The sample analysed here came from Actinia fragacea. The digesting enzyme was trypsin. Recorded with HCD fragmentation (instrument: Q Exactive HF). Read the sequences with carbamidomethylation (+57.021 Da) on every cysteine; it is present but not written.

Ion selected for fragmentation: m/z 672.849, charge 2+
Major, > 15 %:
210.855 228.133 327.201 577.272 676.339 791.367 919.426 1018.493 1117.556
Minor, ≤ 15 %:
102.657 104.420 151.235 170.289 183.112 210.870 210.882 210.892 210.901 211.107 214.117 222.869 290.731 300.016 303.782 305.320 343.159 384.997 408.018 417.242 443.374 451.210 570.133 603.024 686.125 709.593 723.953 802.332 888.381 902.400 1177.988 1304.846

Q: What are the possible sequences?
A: LNVVQDVCLER
Match confidence: 99%

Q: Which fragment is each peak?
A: 211.107 is b2-17 | 214.117 is internal-NV | 228.133 is b2 | 327.201 is b3 | 343.159 is internal-VQD | 417.242 is y3 | 451.210 is y7-18^2+ | 577.272 is y4 | 676.339 is y5 | 791.367 is y6 | 902.400 is y7-17 | 919.426 is y7 | 1018.493 is y8 | 1117.556 is y9

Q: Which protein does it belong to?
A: Uncharacterized protein LOC116298982 (LOC116298982, A0A6P8I668, Actinia tenebrosa), residues 37 to 47; the same sequence is also encoded elsewhere (other genes: 1).

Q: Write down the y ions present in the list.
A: y3, y4, y5, y6, y7, y8 and y9.

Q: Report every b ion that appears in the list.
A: b2 and b3.